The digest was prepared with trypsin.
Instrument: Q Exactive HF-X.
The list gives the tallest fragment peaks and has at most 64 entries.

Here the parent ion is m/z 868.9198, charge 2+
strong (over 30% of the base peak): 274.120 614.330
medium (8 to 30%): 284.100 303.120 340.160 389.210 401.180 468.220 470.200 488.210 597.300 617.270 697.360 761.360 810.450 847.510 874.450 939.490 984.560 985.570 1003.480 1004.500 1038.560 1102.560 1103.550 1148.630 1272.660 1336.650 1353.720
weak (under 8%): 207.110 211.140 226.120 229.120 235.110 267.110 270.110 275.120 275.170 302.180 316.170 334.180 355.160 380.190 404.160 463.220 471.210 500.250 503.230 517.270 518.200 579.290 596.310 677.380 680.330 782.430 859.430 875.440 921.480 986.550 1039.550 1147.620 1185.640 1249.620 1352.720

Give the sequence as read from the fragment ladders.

The precursor at m/z 868.9198, charge 2+, has a neutral mass of 1735.825 Da.

The y series is read from the C-terminus and starts from water plus a proton (19.018):
y2 275.170: +256.152 = a gap (could be K + Q, in either order)
y3 389.210: +114.040 = N
y4 517.270: +128.060 = Q
y5 614.330: +97.060 = P
y6 761.360: +147.030 = M(+15.99)
y7 874.450: +113.090 = L/I
y8 1003.480: +129.030 = E
y9 1102.560: +99.080 = V
y10 1249.620: +147.060 = F
y11 1336.650: +87.030 = S
Spacing between the final y ion and MH+: 400.18 = an unassigned stretch

b-ion ladder, read starting at the N-terminus, from a single proton (1.007):
b? 401.180: +400.173 = an unassigned stretch
b? 488.210: +87.030 = S

What the steps support is [400.173 Da]SFVELM[Oxidation]PQN[256.152 Da]; they leave the rest open. Mass does not tell L from I, so L stands for either.

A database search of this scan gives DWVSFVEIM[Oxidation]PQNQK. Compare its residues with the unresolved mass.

- DWV: calculated 400.175, observed 400.173
- QK: calculated 256.154, observed 256.152
Calculated mass 1735.824 Da; observed 1735.825 Da.

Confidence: confident, 99%
Interpreted peaks:
- 614.330: y5
- 274.120: a2
- 470.200: b4-H2O
- 1003.480: y8
- 761.360: y6
- 401.180: b3
- 697.360: y6-CH4SO
- 284.100: b2-H2O
- 389.210: y3
- 1102.560: y9
- 597.300: y5-NH3
- 939.490: y8-CH4SO
- 1272.660: y11-CH4SO
- 874.450: y7
- 1336.650: y11
- 617.270: b5-H2O
- 468.220: int. PQNQ
- 488.210: b4
- 340.160: int. PQN
- 1249.620: y10
- 500.250: y4-NH3
- 463.220: int. SFVE
- 275.170: y2
- 517.270: y4